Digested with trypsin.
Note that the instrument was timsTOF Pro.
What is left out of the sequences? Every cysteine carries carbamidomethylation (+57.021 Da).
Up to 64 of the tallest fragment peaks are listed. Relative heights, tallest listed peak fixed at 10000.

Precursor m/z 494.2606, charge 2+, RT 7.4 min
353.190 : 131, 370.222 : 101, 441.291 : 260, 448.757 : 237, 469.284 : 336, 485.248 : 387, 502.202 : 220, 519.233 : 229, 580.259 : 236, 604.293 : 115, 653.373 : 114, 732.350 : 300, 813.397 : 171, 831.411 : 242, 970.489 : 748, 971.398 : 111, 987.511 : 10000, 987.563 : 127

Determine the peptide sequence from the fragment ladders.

In neutral form, the 2+ precursor at m/z 494.2606 has a mass of 986.507 Da.

The y series is read from the C-terminus and starts from water plus a proton (19.018):
y(n) 519.233: +500.215 = a gap (residues unknown)
y(n) 732.350: +213.117 = a gap consistent with G + R, or N + V
y(n) 831.411: +99.061 = V
Final y -> MH+: 156.10 = R

For the b series, read from the N-terminus and start from a proton (1.007):
b(n) 370.222: +369.215 = a gap (residues unknown)
b(n) 469.284: +99.062 = V
b(n) 653.373: +184.089 = a gap consistent with P + S
b(n) 813.397: +160.024 = C(+57.02)
MH+ - H2O - last b ion: 156.11 = R

Joining the ladders at b 370.222 and y 732.350: 114.05 = N

That gives RVNV{184.089}CR; these steps do not settle the rest.

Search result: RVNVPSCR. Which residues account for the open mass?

The gap of 184.089 is PS, calculated 184.085.
The peptide's calculated mass is 986.508 Da.

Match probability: 99%
Ion assignments: b3-NH3 = 353.190, b3 = 370.222, a4 = 441.291, b4 = 469.284, parent-H2O++ = 485.248, y4-NH3 = 502.202, y4 = 519.233, b6 = 653.373, y6 = 732.350, b7 = 813.397, y7 = 831.411, parent = 987.511